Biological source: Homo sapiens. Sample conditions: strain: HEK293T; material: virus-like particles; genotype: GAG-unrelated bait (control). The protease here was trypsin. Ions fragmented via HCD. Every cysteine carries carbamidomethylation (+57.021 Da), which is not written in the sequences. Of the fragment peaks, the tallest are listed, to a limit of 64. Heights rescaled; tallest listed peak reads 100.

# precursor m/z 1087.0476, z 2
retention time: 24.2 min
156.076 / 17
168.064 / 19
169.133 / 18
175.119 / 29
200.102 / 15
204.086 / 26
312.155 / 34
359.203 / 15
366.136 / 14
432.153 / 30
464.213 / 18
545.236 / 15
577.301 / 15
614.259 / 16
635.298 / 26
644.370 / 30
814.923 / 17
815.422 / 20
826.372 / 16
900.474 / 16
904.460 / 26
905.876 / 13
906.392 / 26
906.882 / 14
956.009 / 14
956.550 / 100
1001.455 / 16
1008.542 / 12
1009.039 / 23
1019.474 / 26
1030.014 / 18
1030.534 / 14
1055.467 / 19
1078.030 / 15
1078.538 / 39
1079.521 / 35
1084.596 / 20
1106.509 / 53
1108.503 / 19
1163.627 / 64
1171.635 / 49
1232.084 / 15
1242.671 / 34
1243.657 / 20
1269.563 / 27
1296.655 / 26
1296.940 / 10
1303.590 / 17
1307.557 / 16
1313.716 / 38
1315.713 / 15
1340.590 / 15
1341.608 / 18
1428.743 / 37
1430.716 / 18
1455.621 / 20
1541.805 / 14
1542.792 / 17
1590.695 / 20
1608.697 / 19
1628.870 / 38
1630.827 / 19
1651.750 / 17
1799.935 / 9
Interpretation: DMQGLSLDAASQPSKGGLLER
Confidence: 99%
Modified residues: none
Theoretical neutral mass: 2172.0845 Da
Mass error: -1.8 ppm
Matched intensity: 36%
Backbone bonds with an ion: 11 of 20
Protein's organism: Homo sapiens
Precursor neutral mass: 2172.081 Da
Residues the ladder does not order: D1-G4, P13-K15, G16-E20
Assignments: 956.55 = y9, 1171.64 = y11, 1078.54 = parent-NH3++, 1628.87 = y16, 1313.72 = y13, 1428.74 = y14, 1242.67 = y12, 432.15 = b4, 644.37 = y6, 175.12 = y1, 815.42 = y16++ isotope, 1084.60 = y10, 814.92 = y16++, 614.26 = b6-H2O, 1078.03 = parent-H2O++, 545.24 = b5, 1541.81 = y15